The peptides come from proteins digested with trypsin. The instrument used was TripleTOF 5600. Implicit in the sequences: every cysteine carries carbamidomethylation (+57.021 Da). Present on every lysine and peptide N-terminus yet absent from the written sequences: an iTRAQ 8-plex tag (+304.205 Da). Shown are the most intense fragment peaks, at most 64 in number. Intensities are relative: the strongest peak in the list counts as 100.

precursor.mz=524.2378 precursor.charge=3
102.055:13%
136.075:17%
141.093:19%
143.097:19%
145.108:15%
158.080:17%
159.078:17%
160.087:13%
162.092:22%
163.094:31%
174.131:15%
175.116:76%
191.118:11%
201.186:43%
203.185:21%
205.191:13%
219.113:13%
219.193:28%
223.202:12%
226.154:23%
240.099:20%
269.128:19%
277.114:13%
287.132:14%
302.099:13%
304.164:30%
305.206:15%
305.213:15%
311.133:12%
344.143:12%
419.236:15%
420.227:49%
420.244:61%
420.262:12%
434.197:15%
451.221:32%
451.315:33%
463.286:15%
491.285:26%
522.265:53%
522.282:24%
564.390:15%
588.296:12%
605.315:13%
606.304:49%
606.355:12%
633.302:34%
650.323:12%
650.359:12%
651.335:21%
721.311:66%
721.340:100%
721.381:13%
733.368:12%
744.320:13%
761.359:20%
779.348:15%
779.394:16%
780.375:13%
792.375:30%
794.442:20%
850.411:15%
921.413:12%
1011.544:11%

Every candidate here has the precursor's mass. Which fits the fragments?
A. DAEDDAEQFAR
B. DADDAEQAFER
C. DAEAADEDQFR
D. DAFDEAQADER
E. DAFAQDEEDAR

The answer is B.

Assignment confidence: 0.99
Identified fragments: imm. E at 102.055; y1 at 175.116; internal AF-CO at 191.118; internal AF at 219.113; y2-NH3 at 287.132; internal ADD at 302.099; y2 at 304.164; intact tag at 305.213; b1 at 420.244; y3-NH3 at 434.197; y3 at 451.221; a2 at 463.286; b2 at 491.285; y4 at 522.265; b3-H2O at 588.296; b3 at 606.304; y5-NH3 at 633.302; y5 at 650.323; b4 at 721.340; y6-H2O at 761.359; b5 at 792.375; y7 at 850.411; b6 at 921.413